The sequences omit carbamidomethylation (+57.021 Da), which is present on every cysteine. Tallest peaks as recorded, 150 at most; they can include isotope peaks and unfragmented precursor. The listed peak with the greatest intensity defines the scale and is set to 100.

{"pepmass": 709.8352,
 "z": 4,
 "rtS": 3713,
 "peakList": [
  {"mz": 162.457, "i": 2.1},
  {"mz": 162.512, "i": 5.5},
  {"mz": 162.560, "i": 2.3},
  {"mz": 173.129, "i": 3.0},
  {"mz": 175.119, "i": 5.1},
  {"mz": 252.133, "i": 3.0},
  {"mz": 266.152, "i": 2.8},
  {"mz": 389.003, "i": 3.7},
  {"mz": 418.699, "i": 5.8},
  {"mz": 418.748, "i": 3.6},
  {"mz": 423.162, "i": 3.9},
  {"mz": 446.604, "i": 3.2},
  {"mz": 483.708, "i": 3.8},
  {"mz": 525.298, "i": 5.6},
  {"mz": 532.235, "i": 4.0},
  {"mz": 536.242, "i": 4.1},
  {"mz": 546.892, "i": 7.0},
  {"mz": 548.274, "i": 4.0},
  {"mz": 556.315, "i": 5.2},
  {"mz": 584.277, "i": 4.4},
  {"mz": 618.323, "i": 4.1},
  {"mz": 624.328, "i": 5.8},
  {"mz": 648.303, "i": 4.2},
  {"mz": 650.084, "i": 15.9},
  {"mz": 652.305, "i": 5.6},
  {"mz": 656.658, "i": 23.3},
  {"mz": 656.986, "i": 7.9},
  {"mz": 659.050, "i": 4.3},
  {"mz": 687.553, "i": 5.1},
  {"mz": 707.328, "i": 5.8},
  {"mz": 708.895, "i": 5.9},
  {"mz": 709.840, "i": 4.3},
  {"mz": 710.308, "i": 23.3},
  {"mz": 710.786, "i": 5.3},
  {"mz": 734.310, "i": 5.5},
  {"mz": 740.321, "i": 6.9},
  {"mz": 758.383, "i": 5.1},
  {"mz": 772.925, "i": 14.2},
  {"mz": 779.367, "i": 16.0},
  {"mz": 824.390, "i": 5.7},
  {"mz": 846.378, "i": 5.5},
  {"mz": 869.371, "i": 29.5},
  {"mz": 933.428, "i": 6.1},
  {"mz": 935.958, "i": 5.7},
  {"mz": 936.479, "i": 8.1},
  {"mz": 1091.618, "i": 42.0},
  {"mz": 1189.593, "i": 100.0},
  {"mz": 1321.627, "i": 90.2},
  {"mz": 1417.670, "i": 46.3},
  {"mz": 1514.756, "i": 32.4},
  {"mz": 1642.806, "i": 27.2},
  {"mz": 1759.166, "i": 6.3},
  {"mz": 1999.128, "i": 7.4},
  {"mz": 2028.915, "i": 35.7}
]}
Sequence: DTHSLGEEPPMGAPLDPGRRS[Phospho]PVGGAR (good)
Modifications: phosphorylation on S21
Formula: C115H187N38O42PS
Monoisotopic mass: 2835.3123 Da
Matched intensity: 45%
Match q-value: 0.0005
Protein: SH3 and multiple ankyrin repeat domains protein 3 (LOC113048303, A0A6P6K3Q1)
Protein positions: 1419-1445
Observed mass: 2835.312 Da
Stretches of unproven order: D1-E7, G12-A13, P14-D16, P17-S21, P22-A26
Peak assignments: 175.119 y1+; 423.162 b4-H2O+; 483.708 b9++; 532.235 b10++; 536.242 b5-H2O+; 548.274 y16+++; 556.315 y6+; 656.658 y19+++; 740.321 b7+; 772.925 y16-H3PO4++; 869.371 b8+; 935.958 y18++; 1091.618 y11-H3PO4+; 1189.593 y11+; 1514.756 y14+; 1642.806 y16+

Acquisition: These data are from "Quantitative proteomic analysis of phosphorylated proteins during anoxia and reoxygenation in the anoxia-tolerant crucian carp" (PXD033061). Source species: Carassius carassius. Recorded for this sample: material: brain; extract: phosphopeptides (TiO2 enrichment). enzyme=trypsin. Note that the instrument was Q Exactive.